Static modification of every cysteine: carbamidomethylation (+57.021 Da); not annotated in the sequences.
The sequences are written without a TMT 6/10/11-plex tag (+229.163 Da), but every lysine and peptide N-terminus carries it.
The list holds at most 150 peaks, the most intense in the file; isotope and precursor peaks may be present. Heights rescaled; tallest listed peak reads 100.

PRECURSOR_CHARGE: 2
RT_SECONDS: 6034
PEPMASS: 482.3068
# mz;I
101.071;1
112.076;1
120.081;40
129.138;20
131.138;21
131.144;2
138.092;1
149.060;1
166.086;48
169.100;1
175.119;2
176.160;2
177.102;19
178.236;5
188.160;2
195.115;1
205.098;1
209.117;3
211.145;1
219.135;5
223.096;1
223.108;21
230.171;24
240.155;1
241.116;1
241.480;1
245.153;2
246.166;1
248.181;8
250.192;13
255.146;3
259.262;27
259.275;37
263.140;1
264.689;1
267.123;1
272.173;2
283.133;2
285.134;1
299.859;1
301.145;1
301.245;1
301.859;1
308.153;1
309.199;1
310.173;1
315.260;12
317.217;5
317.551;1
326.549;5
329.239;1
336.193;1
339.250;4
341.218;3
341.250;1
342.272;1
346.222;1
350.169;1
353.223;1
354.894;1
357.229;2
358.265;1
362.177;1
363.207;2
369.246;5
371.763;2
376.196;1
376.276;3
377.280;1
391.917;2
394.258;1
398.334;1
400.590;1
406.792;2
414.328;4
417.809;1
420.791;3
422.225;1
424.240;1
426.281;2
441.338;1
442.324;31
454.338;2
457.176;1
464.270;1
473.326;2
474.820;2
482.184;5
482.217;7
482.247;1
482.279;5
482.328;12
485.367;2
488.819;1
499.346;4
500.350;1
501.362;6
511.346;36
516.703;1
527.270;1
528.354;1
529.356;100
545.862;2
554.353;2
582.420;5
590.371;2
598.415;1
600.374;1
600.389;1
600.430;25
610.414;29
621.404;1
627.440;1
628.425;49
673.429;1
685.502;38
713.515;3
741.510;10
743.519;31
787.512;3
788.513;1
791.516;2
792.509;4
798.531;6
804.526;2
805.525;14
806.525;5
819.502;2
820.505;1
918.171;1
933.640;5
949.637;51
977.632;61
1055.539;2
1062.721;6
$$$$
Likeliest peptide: IVSVLGF
Confidence in the match: 0.90
Precursor error: -1.4 ppm
Intensity explained: 49%
Bond coverage: 5 of 6
Neutral mass: 962.599 Da
Specificity: one end was not made by the enzyme
Order not fixed by the main ion series: I1-V2
Matched peaks: 529.36 [b3]; 628.43 [b4]; 166.09 [y1]; 120.08 [imm(F)]; 511.35 [b3-H2O]; 442.32 [b2]; 610.41 [b4-H2O]; 600.43 [a4]; 230.17 [whole tag]; 223.11 [y2]; 131.14 [reporter]; 129.14 [reporter]; 315.26 [a1]; 741.51 [b5]; 501.36 [a3]; 798.53 [b6]; 414.33 [a2]; 713.52 [a5]; 131.14 [reporter]; 205.10 [y2-H2O]; 336.19 [y3]

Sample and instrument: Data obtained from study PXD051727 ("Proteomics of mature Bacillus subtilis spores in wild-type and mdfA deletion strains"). The sample is from Bacillus subtilis PY79. Recorded for this sample: strain: PY79; material: mature spores; extract: high pH reversed-phase peptide fraction; fraction: 7. Digestion was done with trypsin. Instrument | Orbitrap Fusion.